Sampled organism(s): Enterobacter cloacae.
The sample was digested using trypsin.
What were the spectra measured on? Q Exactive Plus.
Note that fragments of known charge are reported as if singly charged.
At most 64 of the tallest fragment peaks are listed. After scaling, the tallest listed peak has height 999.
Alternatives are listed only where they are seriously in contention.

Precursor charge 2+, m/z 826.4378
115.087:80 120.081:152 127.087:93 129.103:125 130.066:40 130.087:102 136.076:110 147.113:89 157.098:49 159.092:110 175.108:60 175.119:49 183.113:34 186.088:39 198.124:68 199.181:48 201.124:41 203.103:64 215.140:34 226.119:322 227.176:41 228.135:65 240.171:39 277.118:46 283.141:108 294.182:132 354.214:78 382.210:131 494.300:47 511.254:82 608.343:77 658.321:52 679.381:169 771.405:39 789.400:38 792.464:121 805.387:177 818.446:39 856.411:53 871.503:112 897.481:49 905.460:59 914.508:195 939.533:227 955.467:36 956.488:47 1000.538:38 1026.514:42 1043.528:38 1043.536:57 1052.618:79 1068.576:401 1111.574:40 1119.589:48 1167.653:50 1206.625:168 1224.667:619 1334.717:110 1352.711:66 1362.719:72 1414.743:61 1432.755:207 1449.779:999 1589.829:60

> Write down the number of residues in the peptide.
The peptide is 15 residues long.

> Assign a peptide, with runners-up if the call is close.
TTPQGVEFLANSLFK [99%]

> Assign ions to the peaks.
147.113 y1, 294.182 y2, 494.300 y4, 608.343 y5, 679.381 y6, 792.464 y7, 939.533 y8, 1068.576 y9, 1167.653 y10, 1224.667 y11, 1449.779 y13, 203.103 b2, 129.103 y1-H2O, 130.087 y1-NH3, 1334.717 y12-H2O, 1432.755 y13-NH3, 175.108 a2, 157.098 int. GV, 183.113 int. SL-H2O, 186.088 int. QG, 198.124 int. PQ-CO, 201.124 int. SL, 226.119 int. PQ, 277.118 int. EF, 283.141 int. PQG, 382.210 int. PQGV, 511.254 int. PQGVE, 658.321 int. PQGVEF, 120.081 imm F

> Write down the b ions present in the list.
b2.

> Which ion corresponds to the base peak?
The ion y13 gives the peak at m/z 1449.779; it corresponds to the last 13 residues (PQGVEFLANSLFK), charge 1+.